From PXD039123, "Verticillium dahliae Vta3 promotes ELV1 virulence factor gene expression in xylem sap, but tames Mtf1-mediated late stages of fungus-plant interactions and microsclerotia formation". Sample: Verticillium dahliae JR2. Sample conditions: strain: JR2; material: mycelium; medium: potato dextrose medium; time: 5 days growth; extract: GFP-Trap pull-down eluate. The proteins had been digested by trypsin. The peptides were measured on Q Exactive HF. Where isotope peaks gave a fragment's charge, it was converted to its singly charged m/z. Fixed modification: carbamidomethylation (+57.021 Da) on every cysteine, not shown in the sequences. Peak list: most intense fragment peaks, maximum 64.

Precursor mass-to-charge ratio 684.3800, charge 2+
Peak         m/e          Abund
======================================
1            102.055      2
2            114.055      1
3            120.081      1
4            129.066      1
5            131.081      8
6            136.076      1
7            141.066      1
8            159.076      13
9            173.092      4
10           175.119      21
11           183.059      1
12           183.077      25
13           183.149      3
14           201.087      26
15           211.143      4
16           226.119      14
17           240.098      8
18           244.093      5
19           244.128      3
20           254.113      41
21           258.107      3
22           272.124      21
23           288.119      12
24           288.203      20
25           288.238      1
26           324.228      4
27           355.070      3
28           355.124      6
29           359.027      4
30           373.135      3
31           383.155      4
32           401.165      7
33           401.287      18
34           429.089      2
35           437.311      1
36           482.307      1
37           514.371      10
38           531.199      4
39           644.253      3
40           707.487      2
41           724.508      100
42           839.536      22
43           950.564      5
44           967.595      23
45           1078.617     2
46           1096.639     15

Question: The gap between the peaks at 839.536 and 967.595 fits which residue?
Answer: A difference of 128.059 is observed; it matches glutamine (Q), residue mass 128.059.

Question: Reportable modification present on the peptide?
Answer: Yes, the peptide has acetylation on the N-terminus.

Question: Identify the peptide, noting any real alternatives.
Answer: (+42.01)-ASAEQDPLLLLR 99%

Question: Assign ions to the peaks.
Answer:
- immonium E, 102.055
- b1, 114.055
- internal-SA-CO, 131.081
- internal-SA-H2O, 141.066
- internal-SA, 159.076
- a2, 173.092
- y1, 175.119
- b2-H2O, 183.077
- internal-PL-CO, 183.149
- b2, 201.087
- internal-PL, 211.143
- internal-EQ-H2O, 240.098
- internal-QD, 244.093
- a3, 244.128
- b3-H2O, 254.113
- internal-EQ, 258.107
- b3, 272.124
- internal-SAE, 288.119
- y2, 288.203
- internal-PLL, 324.228
- internal-EQD-H2O, 355.124
- internal-EQD, 373.135
- b4-H2O, 383.155
- b4, 401.165
- y3, 401.287
- internal-PLLL, 437.311
- y4, 514.371
- b6, 644.253
- y6-NH3, 707.487
- y6, 724.508
- y7, 839.536
- y8-NH3, 950.564
- y8, 967.595
- y9-H2O, 1078.617
- y9, 1096.639

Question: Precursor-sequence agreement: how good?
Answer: The calculated m/z comes out at 684.3801, for an error of -0.1 ppm.

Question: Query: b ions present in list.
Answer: b1, b2, b3, b4 and b6.

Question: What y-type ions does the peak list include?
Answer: y1, y2, y3, y4, y6, y7, y8 and y9.